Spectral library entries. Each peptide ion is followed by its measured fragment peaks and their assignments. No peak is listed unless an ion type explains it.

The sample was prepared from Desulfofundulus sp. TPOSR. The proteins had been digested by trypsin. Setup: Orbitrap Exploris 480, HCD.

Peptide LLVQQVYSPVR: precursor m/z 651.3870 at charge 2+
101.072   91 [Imm-Q]; 136.076   865 [Imm-Y]; 175.120   223 [y1]; 199.182   602 [a2]; 227.177   819 [b2]
228.135   260 [int(VQ)]; 257.126   112 [int(QQ)]; 326.244   113 [b3]; 356.195   127 [int(VQQ)]; 371.242   178 [y3]
415.731   44 [y7-18^2]; 454.304   52 [b4]; 458.275   385 [y4]; 479.761   271 [y8-18^2]; 488.767   54 [y8^2]
529.791   57 [y9-17^2]; 582.366   59 [b5]; 621.338   890 [y5]; 720.407   630 [y6]; 831.441   82 [y7-17]
848.467   999 [y7]; 959.501   217 [y8-17]; 976.526   922 [y8]; 1075.595   627 [y9]; 1188.677   63 [y10]
Confidence: 99%

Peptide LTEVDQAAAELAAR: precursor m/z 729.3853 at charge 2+
101.071   90 [Imm-Q]; 102.056   95 [Imm-E]; 175.119   284 [y1]; 187.145   121 [a2]; 197.130   260 [b2-18]
201.088   78 [int(AE)]; 213.088   69 [int(TE-18)]; 215.140   193 [b2]; 231.098   126 [int(TE)]; 246.158   63 [y2]
317.197   67 [y3]; 326.174   414 [b3-18]; 344.184   136 [b3]; 430.280   106 [y4]; 443.253   65 [b4]
558.276   78 [b5]; 559.318   141 [y5]; 630.363   375 [y6]; 701.397   603 [y7]; 772.433   659 [y8]
883.472   134 [y9-17]; 900.496   398 [y9]; 998.500   121 [y10-17]; 1015.521   999 [y10]; 1114.601   385 [y11]
1225.620   87 [y12-18]; 1243.640   286 [y12]
Confidence: 99%

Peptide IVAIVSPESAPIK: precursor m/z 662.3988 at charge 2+
102.056   88 [Imm-E]; 129.103   329 [y1-18]; 141.103   61 [int(AP-28)]; 143.118   57 [int(VA-28)]; 147.113   100 [y1]
169.099   152 [int(AP)]; 171.114   98 [int(VA)]; 185.166   789 [a2]; 213.161   736 [b2]; 282.184   68 [int(API)]
284.198   970 [b3]; 357.252   335 [y3]; 369.289   161 [a4]; 371.217   99 [y7^2]; 383.267   133 [int(VAIV)]
397.285   209 [b4]; 428.288   84 [y4]; 515.318   97 [y5]; 741.418   594 [y7]; 828.450   899 [y8]
927.519   979 [y9]; 1023.585   51 [y10-17]; 1040.610   324 [y10]; 1111.642   999 [y11]; 1210.726   51 [y12]
Confidence: 99%

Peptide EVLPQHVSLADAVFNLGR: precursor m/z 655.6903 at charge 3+
102.055   117 [a1]; 110.072   150 [Imm-H]; 120.081   274 [Imm-F]; 175.120   168 [y1]; 201.124   485 [a2]
229.119   359 [b2]; 363.181   91 [int(PQH)]; 452.228   83 [int(QHVS)]; 459.269   301 [y4]; 462.249   94 [int(PQHV)]
606.339   999 [y5]; 699.881   84 [y13^2]; 700.384   96 [y13^2 13C]; 705.407   341 [y6]; 776.447   218 [y7]
812.438   185 [y15^2]; 867.461   88 [b16^2]; 868.980   98 [y16^2]; 872.469   98 [b8-18]; 891.473   305 [y8]
962.510   234 [y9]; 1162.626   216 [y11]; 1171.613   92 [b11-18]; 1242.650   101 [b12-18]
Confidence: 99%